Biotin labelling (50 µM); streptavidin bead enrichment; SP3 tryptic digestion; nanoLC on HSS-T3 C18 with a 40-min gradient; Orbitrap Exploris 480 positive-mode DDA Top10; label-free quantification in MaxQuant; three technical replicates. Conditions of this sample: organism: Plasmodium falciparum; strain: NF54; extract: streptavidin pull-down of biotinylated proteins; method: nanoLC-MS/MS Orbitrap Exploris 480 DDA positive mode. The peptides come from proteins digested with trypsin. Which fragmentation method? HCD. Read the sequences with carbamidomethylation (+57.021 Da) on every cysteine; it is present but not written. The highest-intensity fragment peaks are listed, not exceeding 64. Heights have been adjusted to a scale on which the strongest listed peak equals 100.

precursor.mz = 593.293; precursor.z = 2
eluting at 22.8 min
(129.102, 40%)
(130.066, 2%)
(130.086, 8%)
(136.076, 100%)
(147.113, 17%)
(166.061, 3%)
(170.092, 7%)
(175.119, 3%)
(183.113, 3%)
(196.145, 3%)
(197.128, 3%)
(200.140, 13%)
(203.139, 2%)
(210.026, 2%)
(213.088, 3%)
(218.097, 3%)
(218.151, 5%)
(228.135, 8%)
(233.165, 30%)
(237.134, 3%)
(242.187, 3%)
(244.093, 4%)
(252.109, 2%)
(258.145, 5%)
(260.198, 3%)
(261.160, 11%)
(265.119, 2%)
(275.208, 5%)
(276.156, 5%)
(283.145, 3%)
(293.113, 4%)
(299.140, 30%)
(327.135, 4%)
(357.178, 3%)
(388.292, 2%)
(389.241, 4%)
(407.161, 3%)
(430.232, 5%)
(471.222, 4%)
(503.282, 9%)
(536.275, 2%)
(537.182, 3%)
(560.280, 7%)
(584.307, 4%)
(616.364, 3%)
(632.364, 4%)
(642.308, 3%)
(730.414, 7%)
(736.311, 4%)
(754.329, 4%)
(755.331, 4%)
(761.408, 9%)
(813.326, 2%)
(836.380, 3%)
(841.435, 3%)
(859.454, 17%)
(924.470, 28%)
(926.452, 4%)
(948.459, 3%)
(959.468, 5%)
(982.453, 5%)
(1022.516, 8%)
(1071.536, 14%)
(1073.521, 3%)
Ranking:
1. YYENINIEK | 99%
PTMs: none
Chemical formula: C54H80N12O18
Share of listed intensity explained: 58%
Backbone bonds with an ion: 8 of 8
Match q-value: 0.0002
Precursor neutral mass: 1184.571 Da
Order not fixed by the main ion series: none
Peak labels:
(129.102, 40%) y1-H2O
(130.066, 2%) n/a
(130.086, 8%) y1-NH3
(136.076, 100%) immonium Y
(147.113, 17%) y1
(166.061, 3%) n/a
(170.092, 7%) n/a
(175.119, 3%) n/a
(183.113, 3%) n/a
(196.145, 3%) n/a
(197.128, 3%) n/a
(200.140, 13%) int(NI-CO)
(203.139, 2%) n/a
(210.026, 2%) n/a
(213.088, 3%) n/a
(218.097, 3%) n/a
(218.151, 5%) n/a
(228.135, 8%) int(NI)
(233.165, 30%) n/a
(237.134, 3%) n/a
(242.187, 3%) n/a
(244.093, 4%) int(EN)
(252.109, 2%) n/a
(258.145, 5%) y2-H2O
(260.198, 3%) n/a
(261.160, 11%) n/a
(265.119, 2%) int(YE-CO)
(275.208, 5%) n/a
(276.156, 5%) y2
(283.145, 3%) n/a
(293.113, 4%) int(YE)
(299.140, 30%) a2
(327.135, 4%) b2
(357.178, 3%) int(ENI)
(388.292, 2%) n/a
(389.241, 4%) y3
(407.161, 3%) n/a
(430.232, 5%) y7²⁺
(471.222, 4%) int(ENIN)
(503.282, 9%) y4
(536.275, 2%) n/a
(537.182, 3%) n/a
(560.280, 7%) n/a
(584.307, 4%) n/a
(616.364, 3%) y5
(632.364, 4%) n/a
(642.308, 3%) n/a
(730.414, 7%) y6
(736.311, 4%) n/a
(754.329, 4%) n/a
(755.331, 4%) n/a
(761.408, 9%) n/a
(813.326, 2%) n/a
(836.380, 3%) n/a
(841.435, 3%) y7-H2O
(859.454, 17%) y7
(924.470, 28%) n/a
(926.452, 4%) n/a
(948.459, 3%) n/a
(959.468, 5%) n/a
(982.453, 5%) n/a
(1022.516, 8%) y8
(1071.536, 14%) n/a
(1073.521, 3%) n/a